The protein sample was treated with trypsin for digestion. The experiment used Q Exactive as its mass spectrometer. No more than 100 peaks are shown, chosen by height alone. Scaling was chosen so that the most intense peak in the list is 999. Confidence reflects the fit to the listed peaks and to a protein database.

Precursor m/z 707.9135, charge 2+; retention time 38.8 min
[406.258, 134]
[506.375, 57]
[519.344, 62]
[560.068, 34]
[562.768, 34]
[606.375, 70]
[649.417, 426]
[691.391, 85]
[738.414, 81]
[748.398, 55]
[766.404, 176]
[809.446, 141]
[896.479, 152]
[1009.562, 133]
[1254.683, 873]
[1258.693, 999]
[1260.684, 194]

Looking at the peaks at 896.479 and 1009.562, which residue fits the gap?
The observed gap, 113.083, agrees with the residue mass of leucine or isoleucine (L/I), 113.084.

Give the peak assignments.
* 649.417 = y3
* 766.404 = b4
* 896.479 = y5
* 809.446 = y4
* 406.258 = b1
* 1009.562 = y6
* 738.414 = a4
* 606.375 = b3
* 519.344 = b2
* 748.398 = b4-H2O

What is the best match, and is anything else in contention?
[TMTpro]-TLSC[Carbamidomethyl]PTK[TMTpro] (confidence 99%)

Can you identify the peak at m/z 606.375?
m/z 606.375 is identified as b3, representing the first 3 residues (TLS), charge 1+.